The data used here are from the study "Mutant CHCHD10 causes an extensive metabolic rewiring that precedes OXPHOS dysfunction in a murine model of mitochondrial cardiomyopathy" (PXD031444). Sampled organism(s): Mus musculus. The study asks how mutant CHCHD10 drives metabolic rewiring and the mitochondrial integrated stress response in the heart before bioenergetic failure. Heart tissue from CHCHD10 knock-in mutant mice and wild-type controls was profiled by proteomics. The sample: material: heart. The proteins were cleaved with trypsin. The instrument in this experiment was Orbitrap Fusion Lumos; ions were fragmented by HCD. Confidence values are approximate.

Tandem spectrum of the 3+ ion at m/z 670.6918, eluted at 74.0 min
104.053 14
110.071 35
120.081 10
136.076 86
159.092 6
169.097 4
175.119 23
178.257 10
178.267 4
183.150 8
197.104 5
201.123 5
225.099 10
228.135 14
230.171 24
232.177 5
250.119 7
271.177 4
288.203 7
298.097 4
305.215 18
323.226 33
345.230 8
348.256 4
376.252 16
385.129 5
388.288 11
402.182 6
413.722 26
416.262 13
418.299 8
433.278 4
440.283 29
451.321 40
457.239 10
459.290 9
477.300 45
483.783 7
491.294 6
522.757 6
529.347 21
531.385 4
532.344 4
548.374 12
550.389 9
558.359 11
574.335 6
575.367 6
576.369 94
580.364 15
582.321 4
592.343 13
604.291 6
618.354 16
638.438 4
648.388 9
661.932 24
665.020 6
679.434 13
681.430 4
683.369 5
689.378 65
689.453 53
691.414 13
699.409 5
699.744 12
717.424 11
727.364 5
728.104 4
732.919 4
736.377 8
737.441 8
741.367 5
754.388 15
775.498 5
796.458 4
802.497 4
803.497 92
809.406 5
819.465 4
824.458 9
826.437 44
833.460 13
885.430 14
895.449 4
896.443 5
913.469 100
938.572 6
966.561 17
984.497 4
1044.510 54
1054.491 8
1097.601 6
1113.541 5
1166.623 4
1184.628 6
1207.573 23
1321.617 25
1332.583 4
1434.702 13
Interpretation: [+304.2071]-ATVLNYMSHC[+57.0215]IQIR
Match probability: 99%
Mods: a TMTpro tag on the N-terminus and carbamidomethylation on C10 | Precursor mass error: +1.2 ppm | Backbone bonds with an ion: 13 of 13 | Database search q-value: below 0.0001 | Taxon: Mus musculus | Precursor neutral mass: 2009.054 Da | Residues the ladder does not order: none
Peaks accounted for:
mz,ion
175.12,y1
288.20,y2
416.26,y3
529.35,y4
689.38,y5
826.44,y6
413.72,y6(2+)
913.47,y7
457.24,y7(2+)
1044.51,y8
522.76,y8(2+)
1207.57,y9
604.29,y9(2+)
1321.62,y10
1434.70,y11
376.25,b1
477.30,b2
576.37,b3
689.45,b4
803.50,b5
966.56,b6
1097.60,b7
1184.63,b8
741.37,b10(2+)
271.18,y2-NH3
809.41,y6-NH3
896.44,y7-NH3
459.29,b2-H2O
558.36,b3-H2O
1166.62,b8-H2O
348.26,a1
548.37,a3
775.50,a5
665.02,prec-NH3(3+)
197.10,internal-SH-CO
201.12,internal-TV
225.10,internal-SH
228.14,internal-LN
298.10,internal-HC[+57.0215]
385.13,internal-SHC[+57.0215]
402.18,internal-C[+57.0215]IQ
104.05,imm(M)
110.07,imm(H)
136.08,imm(Y)
305.22,tag ion